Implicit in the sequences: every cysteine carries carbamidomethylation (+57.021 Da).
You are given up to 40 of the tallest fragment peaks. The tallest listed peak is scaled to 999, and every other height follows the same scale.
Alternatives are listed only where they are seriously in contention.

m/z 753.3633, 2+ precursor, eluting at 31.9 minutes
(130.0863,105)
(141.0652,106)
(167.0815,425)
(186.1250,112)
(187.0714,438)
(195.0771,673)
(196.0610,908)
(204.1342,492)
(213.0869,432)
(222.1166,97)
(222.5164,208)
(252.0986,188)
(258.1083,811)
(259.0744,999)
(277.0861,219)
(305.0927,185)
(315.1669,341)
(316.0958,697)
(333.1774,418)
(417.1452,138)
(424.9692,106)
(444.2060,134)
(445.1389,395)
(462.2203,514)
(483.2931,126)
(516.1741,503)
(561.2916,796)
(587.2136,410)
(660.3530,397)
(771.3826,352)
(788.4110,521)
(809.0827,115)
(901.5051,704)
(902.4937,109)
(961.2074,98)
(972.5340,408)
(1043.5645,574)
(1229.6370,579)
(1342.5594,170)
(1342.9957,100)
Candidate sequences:
1. EM[Oxidation]GEAALQVVEEGK	99%
Mods: oxidation on M2; Monoisotopic mass: 1504.7079 Da; Mass error: +2.7 ppm; Matched intensity: 76%; Backbone bonds with an ion: 10 of 13; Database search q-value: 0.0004; Protein's organism: Sordaria macrospora; Residues whose order the peaks leave open: E1-M2, G3-E4, G13-K14
Peak annotations:
(130.0863,105) "y(1)-NH3"
(141.0652,106) "?"
(167.0815,425) "?"
(186.1250,112) "y(2)-H2O"
(187.0714,438) "internal-GE"
(195.0771,673) "?"
(196.0610,908) "?"
(204.1342,492) "y(2)"
(213.0869,432) "b(2)-CH4SO"
(222.1166,97) "?"
(222.5164,208) "?"
(252.0986,188) "?"
(258.1083,811) "internal-GEA"
(259.0744,999) "b(2)-H2O"
(277.0861,219) "b(2)"
(305.0927,185) "?"
(315.1669,341) "y(3)-H2O"
(316.0958,697) "b(3)-H2O"
(333.1774,418) "y(3)"
(417.1452,138) "?"
(424.9692,106) "?"
(444.2060,134) "y(4)-H2O"
(445.1389,395) "b(4)-H2O"
(462.2203,514) "y(4)"
(483.2931,126) "?"
(516.1741,503) "b(5)-H2O"
(561.2916,796) "y(5)"
(587.2136,410) "b(6)-H2O"
(660.3530,397) "y(6)"
(771.3826,352) "y(7)-NH3"
(788.4110,521) "y(7)"
(809.0827,115) "?"
(901.5051,704) "y(8)"
(902.4937,109) "?"
(961.2074,98) "?"
(972.5340,408) "y(9)"
(1043.5645,574) "y(10)"
(1229.6370,579) "y(12)"
(1342.5594,170) "b(13)-NH3"
(1342.9957,100) "?"

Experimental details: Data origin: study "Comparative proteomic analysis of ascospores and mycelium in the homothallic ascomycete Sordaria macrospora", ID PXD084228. Taxon: Sordaria macrospora. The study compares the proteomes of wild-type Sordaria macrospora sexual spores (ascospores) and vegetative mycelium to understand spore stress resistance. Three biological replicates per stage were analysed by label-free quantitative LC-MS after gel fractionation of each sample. Sample details: genotype: wild type; medium: SWG medium. Proteolysis: trypsin. The instrument in this experiment was Q Exactive HF; ions were fragmented by HCD.